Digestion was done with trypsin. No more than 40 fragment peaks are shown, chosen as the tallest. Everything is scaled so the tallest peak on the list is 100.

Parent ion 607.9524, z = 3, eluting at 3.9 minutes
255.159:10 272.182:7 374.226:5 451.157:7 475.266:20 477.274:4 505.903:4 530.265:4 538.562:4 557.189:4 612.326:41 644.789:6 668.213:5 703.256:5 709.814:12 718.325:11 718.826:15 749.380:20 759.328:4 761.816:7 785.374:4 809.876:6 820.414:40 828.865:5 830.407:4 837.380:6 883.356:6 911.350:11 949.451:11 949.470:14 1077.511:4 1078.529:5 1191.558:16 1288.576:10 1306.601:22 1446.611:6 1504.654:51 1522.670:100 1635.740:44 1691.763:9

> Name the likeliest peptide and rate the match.
WLSEDNQEAHHTAQR
Certainty: 0.99

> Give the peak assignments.
475.266 (y_4), 612.326 (y_5), 749.380 (y_6), 820.414 (y_7), 949.451 (y_8), 1077.511 (y_9), 1191.558 (y_10), 1306.601 (y_11), 718.325 (y_12++), 1522.670 (y_13), 1635.740 (y_14), 530.265 (y_9-H2O++), 1288.576 (y_11-H2O), 644.789 (y_11-H2O++), 709.814 (y_12-NH3++), 1504.654 (y_13-H2O), 809.876 (y_14-NH3++), 718.826 (y_12++ isotope)

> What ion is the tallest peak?
It is y_13 at m/z 1522.670: the last 13 residues (SEDNQEAHHTAQR), charge 1+.

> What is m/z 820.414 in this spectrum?
For m/z 820.414, the assignment is y_7: the last 7 residues (AHHTAQR), charge 1+.